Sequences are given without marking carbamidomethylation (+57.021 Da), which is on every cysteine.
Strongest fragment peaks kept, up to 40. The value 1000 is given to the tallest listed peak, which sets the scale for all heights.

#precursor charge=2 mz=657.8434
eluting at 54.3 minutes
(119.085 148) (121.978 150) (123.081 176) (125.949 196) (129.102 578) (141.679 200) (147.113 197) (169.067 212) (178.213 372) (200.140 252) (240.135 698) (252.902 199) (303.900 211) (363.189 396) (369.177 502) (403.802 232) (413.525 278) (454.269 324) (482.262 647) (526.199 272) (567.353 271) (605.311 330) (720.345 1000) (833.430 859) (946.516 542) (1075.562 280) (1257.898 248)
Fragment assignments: y1-H2O at 129.10, y1 at 147.11, b2 at 240.14, y3 at 363.19, b3 at 369.18, a4 at 454.27, b4 at 482.26, y5 at 605.31, y6 at 720.35, y7 at 833.43, y8 at 946.52, y9 at 1075.56
Assignment: [Gln->pyro-Glu]-QKELIDLESEK
Conf.: near certain, 99%
Modifications: cyclisation to pyroglutamate on the N-terminus; Chemical formula: C57H95N13O22; Precursor mass error: +0.6 ppm; Matched intensity: 65%; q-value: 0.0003

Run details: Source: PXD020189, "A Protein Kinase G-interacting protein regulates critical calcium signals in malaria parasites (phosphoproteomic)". Taxon: Plasmodium berghei ANKA. Experimental condition: strain: ANKA. Proteins were cut into peptides with trypsin. Instrument used: Orbitrap Fusion Lumos.